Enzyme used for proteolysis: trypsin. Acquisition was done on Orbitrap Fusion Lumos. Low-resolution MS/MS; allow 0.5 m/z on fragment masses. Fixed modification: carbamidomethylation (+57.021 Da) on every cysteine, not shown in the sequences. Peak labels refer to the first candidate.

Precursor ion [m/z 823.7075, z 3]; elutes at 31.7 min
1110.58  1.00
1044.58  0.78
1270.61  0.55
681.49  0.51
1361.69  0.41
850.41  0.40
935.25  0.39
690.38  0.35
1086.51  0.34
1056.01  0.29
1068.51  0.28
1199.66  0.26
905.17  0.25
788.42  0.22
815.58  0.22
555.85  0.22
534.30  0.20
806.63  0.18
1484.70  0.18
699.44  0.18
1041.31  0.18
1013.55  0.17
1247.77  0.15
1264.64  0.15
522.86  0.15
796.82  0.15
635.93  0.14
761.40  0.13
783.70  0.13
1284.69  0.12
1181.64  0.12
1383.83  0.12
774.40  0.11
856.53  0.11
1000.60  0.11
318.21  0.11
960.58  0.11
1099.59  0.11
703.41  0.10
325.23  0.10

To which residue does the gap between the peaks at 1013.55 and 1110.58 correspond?
Subtraction gives 97.03, which matches the residue mass of proline (P) (97.05).

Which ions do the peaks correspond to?
534.30: y5, 690.38: y7 +GV, 850.41: y8 +C, 1013.55: y9 +Y, 1110.58: y10 +P, 555.85: y10++, 1270.61: y11 +C, 635.93: y11++, 1484.70: y13 +TI, 856.53: y15++ +VK, 905.17: y16++ +P, 1086.51: b10, 1199.66: b11 +I, 1181.64: b11-H2O

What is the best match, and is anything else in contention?
(+42.01)-STEGDEPVKTICPYCGVGCGIK
Confidence in the match: fairly confident
Competing matches: STEGDEPVK(+42.01)TICPYCGVGCGIK, doubtful

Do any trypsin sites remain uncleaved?
1, located after K9.

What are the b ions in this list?
b10 and b11.

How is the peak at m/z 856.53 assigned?
The peak at m/z 856.53 is assigned to y15++, which represents the last 15 residues (VKTICPYCGVGCGIK), charge 2+.

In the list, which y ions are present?
y5, y7, y8, y9, y10, y11, y13, y15 and y16.